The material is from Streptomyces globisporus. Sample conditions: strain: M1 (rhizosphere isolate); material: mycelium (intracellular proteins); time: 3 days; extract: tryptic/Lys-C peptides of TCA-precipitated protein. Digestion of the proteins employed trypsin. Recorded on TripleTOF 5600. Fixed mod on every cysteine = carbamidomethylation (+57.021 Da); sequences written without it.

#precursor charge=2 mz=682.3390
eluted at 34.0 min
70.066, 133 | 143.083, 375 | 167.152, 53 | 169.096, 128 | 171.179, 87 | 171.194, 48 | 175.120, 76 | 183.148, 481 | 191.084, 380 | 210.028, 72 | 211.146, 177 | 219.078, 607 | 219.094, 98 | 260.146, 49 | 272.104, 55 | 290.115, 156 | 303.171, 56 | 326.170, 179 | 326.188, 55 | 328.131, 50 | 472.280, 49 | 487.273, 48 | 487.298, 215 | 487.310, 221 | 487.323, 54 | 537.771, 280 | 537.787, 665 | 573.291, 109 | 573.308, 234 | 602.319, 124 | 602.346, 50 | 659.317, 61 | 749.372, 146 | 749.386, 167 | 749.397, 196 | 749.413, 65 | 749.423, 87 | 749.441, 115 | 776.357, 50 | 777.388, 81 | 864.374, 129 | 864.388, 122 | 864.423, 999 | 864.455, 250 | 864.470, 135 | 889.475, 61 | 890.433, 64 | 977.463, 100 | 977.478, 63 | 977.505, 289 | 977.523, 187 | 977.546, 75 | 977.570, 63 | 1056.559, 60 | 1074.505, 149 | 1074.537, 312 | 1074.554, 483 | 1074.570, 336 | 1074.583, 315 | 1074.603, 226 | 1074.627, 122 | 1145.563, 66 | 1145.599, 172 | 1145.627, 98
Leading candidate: SMAPIDFDAIQR
Confidence: very high
Modifications: none
Chemical formula: C59H94N16O19S
Theoretical neutral mass: 1362.6602 Da
Error: +2.4 ppm
Backbone bonds with an ion: 8 of 11
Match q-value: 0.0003
Protein: Branched-chain alpha-keto acid dehydrogenase, E1 component, beta subunit (EC) (SGL43_03828, A0ABM9GZQ0)
Observed mass: 1362.663 Da
Order taken from the database: S1-M2, A9-Q11
Matched peaks:
70.066  imm. P
169.096  int AP
175.120  y1
183.148  int PI-CO
191.084  a2
211.146  int PI
219.078  b2
272.104  b3-H2O
290.115  b3
326.170  int PID
487.298  y4
537.787  y9²⁺
573.308  y10²⁺
602.319  y5
749.397  y6
864.423  y7
977.505  y8
1056.559  y9-H2O
1074.554  y9
1145.599  y10